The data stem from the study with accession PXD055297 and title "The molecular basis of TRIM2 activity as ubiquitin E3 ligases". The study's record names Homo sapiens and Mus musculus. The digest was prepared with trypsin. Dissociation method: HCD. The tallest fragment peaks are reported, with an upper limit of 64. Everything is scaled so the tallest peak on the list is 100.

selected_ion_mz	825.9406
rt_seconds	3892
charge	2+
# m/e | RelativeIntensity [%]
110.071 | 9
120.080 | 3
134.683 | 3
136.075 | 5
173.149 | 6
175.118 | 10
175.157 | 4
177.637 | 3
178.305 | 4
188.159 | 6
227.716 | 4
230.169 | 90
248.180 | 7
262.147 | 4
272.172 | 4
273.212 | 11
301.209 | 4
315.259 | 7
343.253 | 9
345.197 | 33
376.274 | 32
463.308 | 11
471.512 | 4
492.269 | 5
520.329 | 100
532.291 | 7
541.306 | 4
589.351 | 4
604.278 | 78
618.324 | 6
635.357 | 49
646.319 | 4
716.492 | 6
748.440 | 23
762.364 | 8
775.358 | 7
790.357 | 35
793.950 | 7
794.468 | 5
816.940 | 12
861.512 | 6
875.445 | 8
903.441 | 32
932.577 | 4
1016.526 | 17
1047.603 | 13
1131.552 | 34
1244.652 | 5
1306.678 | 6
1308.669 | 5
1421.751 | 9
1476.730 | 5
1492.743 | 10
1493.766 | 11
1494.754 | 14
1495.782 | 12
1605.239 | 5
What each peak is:
376.274: y1 +K(tmt)
463.308: y2 +S
520.329: y3 +G
635.357: y4 +N(deam)
748.440: y5 +L
1047.603: y7 +WI
1306.678: y10 +GSD
345.197: b1 +(tmt)-D
604.278: b4 +GSD
790.357: b5 +W
903.441: b6 +I
1016.526: b7 +L
1131.552: b8 +N(deam)
618.324: y4-NH3
762.364: a5
875.445: a6
816.940: p-H2O(2+)
230.169: cleaved tag
First choice: (tmt)-DGSDWILN(deam)GSK(tmt) - high
Mods: a TMT 6/10/11-plex tag on the N-terminus, deamidation on N8 and a TMT 6/10/11-plex tag on K11 | Chemical formula: C67[13C]8H117N15[15N]2O24 | Theoretical neutral mass: 1649.8666 Da | Precursor mass error: +0.0 ppm | Intensity explained: 71% | Backbone bonds with an ion: 8 of 10 | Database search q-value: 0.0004 | Source protein: Long-chain specific acyl-CoA dehydrogenase, mitochondrial (ACADL, P28330) | Position in protein: 191-201 | Protein's organism: Homo sapiens | Residues whose order the peaks leave open: G2-D4